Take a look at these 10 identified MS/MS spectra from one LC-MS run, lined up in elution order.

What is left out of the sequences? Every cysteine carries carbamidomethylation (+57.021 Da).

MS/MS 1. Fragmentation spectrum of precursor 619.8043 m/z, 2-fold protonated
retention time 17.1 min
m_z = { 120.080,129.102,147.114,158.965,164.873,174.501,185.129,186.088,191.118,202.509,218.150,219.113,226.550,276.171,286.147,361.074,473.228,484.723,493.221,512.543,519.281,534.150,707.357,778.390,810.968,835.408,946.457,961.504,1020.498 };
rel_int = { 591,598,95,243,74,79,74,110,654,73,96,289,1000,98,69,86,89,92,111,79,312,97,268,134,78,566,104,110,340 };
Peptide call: AFGQGATSPSTSK (99%)
Mass error: +0.1 ppm
Matched intensity: 63%
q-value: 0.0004
Observed mass: 1237.594 Da
Order not fixed by the main ion series: A1-F2, G3-Q4, T7-S8, P9-S12
Fragment matches:
| m/z | ion |
|---|---|
| 147.114 | y_1 |
| 519.281 | y_5 |
| 707.357 | y_7 |
| 778.390 | y_8 |
| 835.408 | y_9 |
| 1020.498 | y_11 |
| 219.113 | b_2 |
| 129.102 | y_1-H2O |
| 946.457 | y_10-NH3 |
| 473.228 | y_10-H2O 2+ |
| 191.118 | a_2 |
| 186.088 | internal GQ |
| 120.080 | immonium F |

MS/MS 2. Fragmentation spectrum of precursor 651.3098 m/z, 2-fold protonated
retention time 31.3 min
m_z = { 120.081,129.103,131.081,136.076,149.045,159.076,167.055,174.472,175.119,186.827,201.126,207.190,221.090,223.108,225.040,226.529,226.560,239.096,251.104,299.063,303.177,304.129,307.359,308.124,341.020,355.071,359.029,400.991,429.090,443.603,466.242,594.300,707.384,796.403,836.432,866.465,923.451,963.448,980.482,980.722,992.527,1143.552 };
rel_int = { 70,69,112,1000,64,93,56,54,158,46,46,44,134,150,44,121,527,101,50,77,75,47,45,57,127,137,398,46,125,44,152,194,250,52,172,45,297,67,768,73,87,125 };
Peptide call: ASYGSELQYQR (99%)
Mass error: +0.2 ppm
Matched intensity: 59%
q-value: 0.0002
Observed mass: 1300.605 Da
Order not fixed by the main ion series: A1-S2
Fragment matches:
| m/z | ion |
|---|---|
| 175.119 | y_1 |
| 303.177 | y_2 |
| 466.242 | y_3 |
| 594.300 | y_4 |
| 707.384 | y_5 |
| 836.432 | y_6 |
| 923.451 | y_7 |
| 980.482 | y_8 |
| 1143.552 | y_9 |
| 159.076 | b_2 |
| 963.448 | y_8-NH3 |
| 304.129 | b_3-H2O |
| 131.081 | a_2 |
| 223.108 | internal SY-CO |
| 251.104 | internal SY |
| 308.124 | internal SYG |
| 136.076 | immonium Y |

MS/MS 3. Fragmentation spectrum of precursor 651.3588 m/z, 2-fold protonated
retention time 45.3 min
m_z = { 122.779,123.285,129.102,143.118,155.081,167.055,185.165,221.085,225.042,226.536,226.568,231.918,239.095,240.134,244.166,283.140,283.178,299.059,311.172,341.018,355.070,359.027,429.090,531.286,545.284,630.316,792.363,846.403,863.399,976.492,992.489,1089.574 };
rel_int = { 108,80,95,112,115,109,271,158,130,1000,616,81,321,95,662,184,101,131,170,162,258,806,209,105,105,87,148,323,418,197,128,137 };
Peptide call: IVPGQYLATDPK (90%)
Mass error: +0.3 ppm
Matched intensity: 20%
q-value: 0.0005
Observed mass: 1300.703 Da
Order not fixed by the main ion series: I1-V2, G4-L7, A8-D10, P11-K12
Fragment matches:
| m/z | ion |
|---|---|
| 244.166 | y_2 |
| 531.286 | y_5 |
| 992.489 | y_9 |
| 1089.574 | y_10 |
| 545.284 | y_10 2+ |
| 129.102 | y_1-H2O |
| 185.165 | a_2 |

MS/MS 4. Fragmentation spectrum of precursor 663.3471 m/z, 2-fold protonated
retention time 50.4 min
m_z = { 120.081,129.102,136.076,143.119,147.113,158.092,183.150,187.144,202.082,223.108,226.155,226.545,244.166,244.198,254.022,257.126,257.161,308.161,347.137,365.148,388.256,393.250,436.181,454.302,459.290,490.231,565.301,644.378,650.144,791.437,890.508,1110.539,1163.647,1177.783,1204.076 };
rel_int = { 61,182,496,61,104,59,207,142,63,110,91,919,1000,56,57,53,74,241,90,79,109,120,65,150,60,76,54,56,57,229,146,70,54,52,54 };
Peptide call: YSNAVFNAALQK (99%)
Mass error: +1.6 ppm
Matched intensity: 35%
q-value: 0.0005
Observed mass: 1324.680 Da
Order not fixed by the main ion series: Y1-N3, N7-A8, L10-Q11
Fragment matches:
| m/z | ion |
|---|---|
| 147.113 | y_1 |
| 388.256 | y_3 |
| 459.290 | y_4 |
| 644.378 | y_6 |
| 791.437 | y_7 |
| 890.508 | y_8 |
| 365.148 | b_3 |
| 436.181 | b_4 |
| 129.102 | y_1-H2O |
| 257.161 | y_2-H2O |
| 347.137 | b_3-H2O |
| 223.108 | a_2 |
| 257.126 | internal NAA |
| 120.081 | immonium F |
| 136.076 | immonium Y |

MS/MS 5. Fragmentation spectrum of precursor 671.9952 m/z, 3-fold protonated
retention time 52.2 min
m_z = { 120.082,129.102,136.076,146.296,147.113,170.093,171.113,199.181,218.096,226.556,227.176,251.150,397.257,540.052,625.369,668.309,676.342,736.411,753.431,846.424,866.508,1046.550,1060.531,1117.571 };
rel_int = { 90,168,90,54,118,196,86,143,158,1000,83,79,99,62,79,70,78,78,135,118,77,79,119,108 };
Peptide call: NMTDKEWDQIQEVHLK (90%)
Mass error: +0.6 ppm
Matched intensity: 27%
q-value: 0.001
Observed mass: 2012.964 Da
Order not fixed by the main ion series: N1-Q9, E12-V13, H14-L15
Fragment matches:
| m/z | ion |
|---|---|
| 147.113 | y_1 |
| 397.257 | y_3 |
| 625.369 | y_5 |
| 753.431 | y_6 |
| 866.508 | y_7 |
| 129.102 | y_1-H2O |
| 736.411 | y_6-NH3 |
| 218.096 | a_2 |

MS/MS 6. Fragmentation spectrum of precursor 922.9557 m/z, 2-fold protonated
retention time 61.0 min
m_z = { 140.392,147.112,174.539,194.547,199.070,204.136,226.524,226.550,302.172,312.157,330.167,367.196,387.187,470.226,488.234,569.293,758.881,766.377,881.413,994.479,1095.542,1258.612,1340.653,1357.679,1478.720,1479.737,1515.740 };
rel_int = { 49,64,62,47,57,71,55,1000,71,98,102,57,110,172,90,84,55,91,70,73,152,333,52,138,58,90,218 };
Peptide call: (ac)-SSIGTVYTIDRQDYGK (99%)
Mass error: +0.9 ppm
Matched intensity: 61%
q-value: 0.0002
Observed mass: 1843.897 Da
Order not fixed by the main ion series: S1-I3, R11-D13
Fragment matches:
| m/z | ion |
|---|---|
| 147.112 | y_1 |
| 204.136 | y_2 |
| 367.196 | y_3 |
| 766.377 | y_6 |
| 881.413 | y_7 |
| 994.479 | y_8 |
| 1095.542 | y_9 |
| 1258.612 | y_10 |
| 1357.679 | y_11 |
| 1515.740 | y_13 |
| 330.167 | b_3 |
| 387.187 | b_4 |
| 488.234 | b_5 |
| 1478.720 | b_13 |
| 1340.653 | y_11-NH3 |
| 199.070 | b_2-H2O |
| 312.157 | b_3-H2O |
| 470.226 | b_5-H2O |
| 569.293 | b_6-H2O |
| 302.172 | a_3 |

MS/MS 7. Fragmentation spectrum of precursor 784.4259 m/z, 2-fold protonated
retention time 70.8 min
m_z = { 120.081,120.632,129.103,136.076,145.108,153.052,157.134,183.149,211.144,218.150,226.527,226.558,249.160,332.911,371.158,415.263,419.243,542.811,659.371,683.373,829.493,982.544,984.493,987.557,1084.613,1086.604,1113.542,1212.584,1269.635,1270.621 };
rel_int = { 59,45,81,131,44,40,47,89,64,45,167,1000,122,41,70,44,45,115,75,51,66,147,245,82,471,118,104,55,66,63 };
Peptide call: SDAPLPSAGLGIIGSGR (90%)
Mass error: +0.4 ppm
Matched intensity: 21%
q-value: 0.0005
Observed mass: 1566.837 Da
Order not fixed by the main ion series: S1-P4, S7-A8, G9-R17
Fragment matches:
| m/z | ion |
|---|---|
| 829.493 | y_9 |
| 987.557 | y_11 |
| 1084.613 | y_12 |
| 542.811 | y_12 2+ |
| 371.158 | b_4 |
Likely co-fragmented peptide: VAQGVEPAYSFMIR (2+, m/z 784.40): y_3 419.243, y_8 984.493, y_9 1113.542, y_11 1269.635

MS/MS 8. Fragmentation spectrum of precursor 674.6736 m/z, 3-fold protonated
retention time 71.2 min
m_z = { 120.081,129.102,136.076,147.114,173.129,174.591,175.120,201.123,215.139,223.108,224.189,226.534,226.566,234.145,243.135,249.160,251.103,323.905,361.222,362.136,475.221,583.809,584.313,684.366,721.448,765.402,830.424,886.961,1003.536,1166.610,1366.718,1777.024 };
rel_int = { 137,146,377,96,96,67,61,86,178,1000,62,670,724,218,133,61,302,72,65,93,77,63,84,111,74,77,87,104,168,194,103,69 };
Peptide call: SYIEYSLYDQADKLVSK (90%)
Mass error: -0.2 ppm
Matched intensity: 58%
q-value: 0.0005
Observed mass: 2020.999 Da
Order not fixed by the main ion series: S1-Y2, I3-E4, S6-L7, D9-V15
Fragment matches:
| m/z | ion |
|---|---|
| 147.114 | y_1 |
| 234.145 | y_2 |
| 1003.536 | y_9 |
| 1166.610 | y_10 |
| 583.809 | y_10 2+ |
| 1366.718 | y_12 |
| 765.402 | y_13 2+ |
| 251.103 | b_2 |
| 129.102 | y_1-H2O |
| 215.139 | y_4-NH3 2+ |
| 475.221 | b_4-H2O |
| 223.108 | a_2 |
| 173.129 | internal SL-CO |
| 201.123 | internal SL |
| 243.135 | internal IE |
| 136.076 | immonium Y |
| 584.313 | y_10 2+ iso1 |

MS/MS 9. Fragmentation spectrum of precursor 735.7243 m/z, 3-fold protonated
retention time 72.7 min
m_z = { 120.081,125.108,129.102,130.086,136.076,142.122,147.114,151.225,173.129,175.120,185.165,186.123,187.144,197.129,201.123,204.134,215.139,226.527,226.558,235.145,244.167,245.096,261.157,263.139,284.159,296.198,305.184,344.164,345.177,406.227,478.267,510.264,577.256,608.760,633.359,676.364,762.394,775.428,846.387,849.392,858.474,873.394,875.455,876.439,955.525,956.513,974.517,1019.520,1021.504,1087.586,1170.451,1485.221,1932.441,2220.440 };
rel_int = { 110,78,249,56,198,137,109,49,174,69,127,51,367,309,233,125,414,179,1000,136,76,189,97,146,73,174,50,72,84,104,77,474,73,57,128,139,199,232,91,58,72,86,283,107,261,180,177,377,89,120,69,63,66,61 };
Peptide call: YVLDAGAQGVLVPM(ox)VSTAAQAK (90%)
Mass error: -0.0 ppm
Matched intensity: 34%
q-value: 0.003
Observed mass: 2204.151 Da
Order not fixed by the main ion series: Y1-V2, L3-L11, P13-M14, S16-A21
Fragment matches:
| m/z | ion |
|---|---|
| 147.114 | y_1 |
| 676.364 | y_7 |
| 775.428 | y_8 |
| 1019.520 | y_10 |
| 510.264 | y_10 2+ |
| 263.139 | b_2 |
| 1087.586 | b_11 |
| 129.102 | y_1-H2O |
| 130.086 | y_1-NH3 |
| 201.123 | y_2-NH3 |
| 858.474 | y_9-CH4SO |
| 955.525 | y_10-CH4SO |
| 478.267 | y_10-CH4SO 2+ |
| 235.145 | a_2 |
| 344.164 | internal VPM(ox) |
| 136.076 | immonium Y |

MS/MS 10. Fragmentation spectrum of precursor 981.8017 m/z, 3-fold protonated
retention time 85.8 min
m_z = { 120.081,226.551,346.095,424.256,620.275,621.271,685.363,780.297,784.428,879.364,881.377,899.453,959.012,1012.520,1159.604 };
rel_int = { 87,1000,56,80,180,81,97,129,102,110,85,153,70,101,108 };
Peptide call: RNDSVIVDLFQGQYQSTLVCPECSK (90%)
Mass error: -2.4 ppm
Matched intensity: 32%
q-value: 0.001
Observed mass: 2942.383 Da
Order not fixed by the main ion series: R1-I6, L9-F10, Q11-L18, C20-K25
Fragment matches:
| m/z | ion |
|---|---|
| 780.297 | y_6 |
| 879.364 | y_7 |
| 685.363 | b_6 |
| 784.428 | b_7 |
| 899.453 | b_8 |
| 1159.604 | b_10 |
| 120.081 | immonium F |

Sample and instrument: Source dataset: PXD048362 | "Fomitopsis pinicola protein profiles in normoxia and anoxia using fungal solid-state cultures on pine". The material is from Fomitopsis pinicola. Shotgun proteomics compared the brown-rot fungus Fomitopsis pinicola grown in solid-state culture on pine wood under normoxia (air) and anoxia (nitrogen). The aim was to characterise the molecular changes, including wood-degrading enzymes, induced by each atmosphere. Digestion enzyme: trypsin. The peptides were measured on Orbitrap Exploris 480.